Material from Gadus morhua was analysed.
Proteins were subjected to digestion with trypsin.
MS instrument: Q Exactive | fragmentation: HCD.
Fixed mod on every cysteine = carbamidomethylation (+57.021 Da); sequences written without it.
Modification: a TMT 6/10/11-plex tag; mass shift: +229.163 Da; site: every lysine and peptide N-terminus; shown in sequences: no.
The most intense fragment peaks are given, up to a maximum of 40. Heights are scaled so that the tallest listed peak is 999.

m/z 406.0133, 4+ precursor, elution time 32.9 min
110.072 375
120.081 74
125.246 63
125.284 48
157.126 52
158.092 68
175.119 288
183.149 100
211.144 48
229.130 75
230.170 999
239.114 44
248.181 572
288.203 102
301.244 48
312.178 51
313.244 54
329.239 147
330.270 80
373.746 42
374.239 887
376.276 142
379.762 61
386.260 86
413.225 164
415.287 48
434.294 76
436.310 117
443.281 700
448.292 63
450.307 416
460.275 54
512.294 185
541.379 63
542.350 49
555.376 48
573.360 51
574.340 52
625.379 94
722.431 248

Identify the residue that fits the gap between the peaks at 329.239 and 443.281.
A residue mass of 114.043, that of asparagine (N), matches the observed gap of 114.042.

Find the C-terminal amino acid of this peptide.
Arginine [R].

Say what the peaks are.
ion	m/z
H immonium	110.07
y1-NH3	158.09
y1	175.12
internal-PL-CO	183.15
internal-PL	211.14
cleaved tag	230.17
internal-TH	239.11
a1	301.24
y2	312.18
b1	329.24
y3	413.23
a2	415.29
b2	443.28
b4(2+)	450.31
y4	512.29
b3	542.35
b6(2+)	555.38
y5	625.38
y6	722.43

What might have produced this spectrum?
VNVKPLVTHR, probability 99%

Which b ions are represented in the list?
b1, b2, b3, b4 and b6.

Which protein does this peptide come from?
Sorbitol dehydrogenase (nip7, A0A8C5AGA9), residues 436 to 445.

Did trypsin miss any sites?
Zero.

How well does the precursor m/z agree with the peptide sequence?
The m/z should be 406.0133 in theory, so the error is 0.0 ppm.